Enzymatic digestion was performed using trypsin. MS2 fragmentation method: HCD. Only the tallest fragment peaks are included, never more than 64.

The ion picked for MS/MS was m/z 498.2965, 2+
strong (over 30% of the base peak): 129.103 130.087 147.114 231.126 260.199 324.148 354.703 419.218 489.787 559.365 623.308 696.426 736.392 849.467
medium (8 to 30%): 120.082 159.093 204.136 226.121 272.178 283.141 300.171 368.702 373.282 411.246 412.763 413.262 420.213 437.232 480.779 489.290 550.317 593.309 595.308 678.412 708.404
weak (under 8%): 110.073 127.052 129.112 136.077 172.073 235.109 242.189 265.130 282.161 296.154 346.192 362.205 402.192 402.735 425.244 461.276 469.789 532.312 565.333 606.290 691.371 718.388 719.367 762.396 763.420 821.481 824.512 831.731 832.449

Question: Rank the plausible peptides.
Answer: GNKHWIIK, almost certain, 99%

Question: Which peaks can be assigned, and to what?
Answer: imm. H at 110.073, y1-H2O at 129.103, y1-NH3 at 130.087, y1 at 147.114, imm. W at 159.093, b2 at 172.073, y2-H2O at 242.189, y2 at 260.199, a3 at 272.178, b3-H2O at 282.161, b3-NH3 at 283.141, int. HW-CO at 296.154, b3 at 300.171, int. HW at 324.148, b6++ at 368.702, y3 at 373.282, y6++ at 412.763, y6++ iso1 at 413.262, b4-H2O at 419.218, b7++ at 425.244, b4 at 437.232, y7-NH3++ at 461.276, y7++ at 469.789, prec-H2O++ at 489.290, prec-NH3++ at 489.787, int. HWII at 550.317, y4 at 559.365, int. KHWI at 565.333, b5-NH3 at 606.290, b5 at 623.308, y5 at 696.426, a6 at 708.404, b6-H2O at 718.388, b6-NH3 at 719.367, b6 at 736.392, a7 at 821.481, y6 at 824.512, b7-NH3 at 832.449, b7 at 849.467

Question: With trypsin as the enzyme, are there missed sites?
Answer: Missed sites: 1, after K3.